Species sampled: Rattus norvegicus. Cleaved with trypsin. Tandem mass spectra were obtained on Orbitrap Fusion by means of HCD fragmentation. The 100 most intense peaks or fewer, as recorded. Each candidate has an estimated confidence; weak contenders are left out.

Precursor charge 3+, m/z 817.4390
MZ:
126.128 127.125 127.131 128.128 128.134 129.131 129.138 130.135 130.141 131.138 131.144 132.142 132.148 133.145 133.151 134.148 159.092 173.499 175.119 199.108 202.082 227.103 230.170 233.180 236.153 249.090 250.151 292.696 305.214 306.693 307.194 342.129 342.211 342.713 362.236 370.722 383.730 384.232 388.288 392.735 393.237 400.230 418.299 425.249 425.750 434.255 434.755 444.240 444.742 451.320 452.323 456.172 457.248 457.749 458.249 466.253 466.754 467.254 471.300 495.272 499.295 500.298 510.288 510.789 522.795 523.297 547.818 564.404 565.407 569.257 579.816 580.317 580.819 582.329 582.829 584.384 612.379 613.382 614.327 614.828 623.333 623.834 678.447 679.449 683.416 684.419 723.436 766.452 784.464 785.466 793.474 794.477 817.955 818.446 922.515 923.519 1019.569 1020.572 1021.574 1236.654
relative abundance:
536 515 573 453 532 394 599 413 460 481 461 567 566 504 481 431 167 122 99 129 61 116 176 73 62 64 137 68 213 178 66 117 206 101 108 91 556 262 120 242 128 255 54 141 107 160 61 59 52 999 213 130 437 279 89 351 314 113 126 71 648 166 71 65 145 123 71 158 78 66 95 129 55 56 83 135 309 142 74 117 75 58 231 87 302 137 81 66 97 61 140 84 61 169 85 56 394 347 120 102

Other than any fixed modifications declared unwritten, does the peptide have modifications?
Yes, record a TMTpro tag on the N-terminus, oxidation on M6 and a TMTpro tag on K16.

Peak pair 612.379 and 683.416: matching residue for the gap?
The match is alanine (A): gap 71.037, residue mass 71.037.

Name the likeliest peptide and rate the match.
[+304.2071]-GHIATM[+15.9949]LNSWPEDNIK[+304.2071] (99%)

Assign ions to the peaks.
y1: 451.32
y2: 564.40
y3: 678.45
y4: 793.47
y5: 922.52
y6: 1019.57
y6 2+: 510.29
b1: 362.24
b2: 499.30
b2 2+: 250.15
b3: 612.38
b3 2+: 306.69
b4: 683.42
b4 2+: 342.21
b5: 784.46
b5 2+: 392.74
b6 2+: 466.25
b7 2+: 522.80
b8 2+: 579.82
b9 2+: 623.33
b5-H2O: 766.45
b5-H2O 2+: 383.73
b6-H2O 2+: 457.25
b9-H2O 2+: 614.33
a2: 471.30
a3: 584.38
PE-CO internal: 199.11
NS internal: 202.08
PE internal: 227.10
TM[+15.9949] internal: 249.09
PED internal: 342.13
PEDN internal: 456.17
PEDNI internal: 569.26
immonium W: 159.09
whole tag: 305.21
reporter ion: 126.13
reporter ion: 127.13
reporter ion: 127.13
reporter ion: 128.13
reporter ion: 128.13
reporter ion: 129.13
reporter ion: 129.14
reporter ion: 130.14
reporter ion: 130.14
reporter ion: 131.14
reporter ion: 131.14
reporter ion: 132.14
reporter ion: 132.15
reporter ion: 133.15
reporter ion: 133.15
reporter ion: 134.15
b3 2+ M+1: 307.19
b4 2+ M+1: 342.71
b5-H2O 2+ M+1: 384.23
b5 2+ M+1: 393.24
y1 M+1: 452.32
b6-H2O 2+ M+1: 457.75
b6-H2O 2+ M+2: 458.25
b6 2+ M+1: 466.75
b6 2+ M+2: 467.25
b2 M+1: 500.30
y6 2+ M+1: 510.79
b7 2+ M+1: 523.30
y2 M+1: 565.41
b8 2+ M+1: 580.32
b8 2+ M+2: 580.82
b3 M+1: 613.38
b9 2+ M+1: 623.83
y3 M+1: 679.45
b4 M+1: 684.42
b5 M+1: 785.47
y4 M+1: 794.48
y5 M+1: 923.52
y6 M+1: 1020.57
y6 M+2: 1021.57

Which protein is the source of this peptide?
Malic enzyme (Me3, A0A0G2K4C6), residues 166 to 181; the same sequence is also encoded elsewhere (other genes: 1).

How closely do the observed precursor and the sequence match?
The deviation from the calculated m/z of 817.4380 is +1.3 ppm.

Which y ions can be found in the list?
y1, y2, y3, y4, y5 and y6.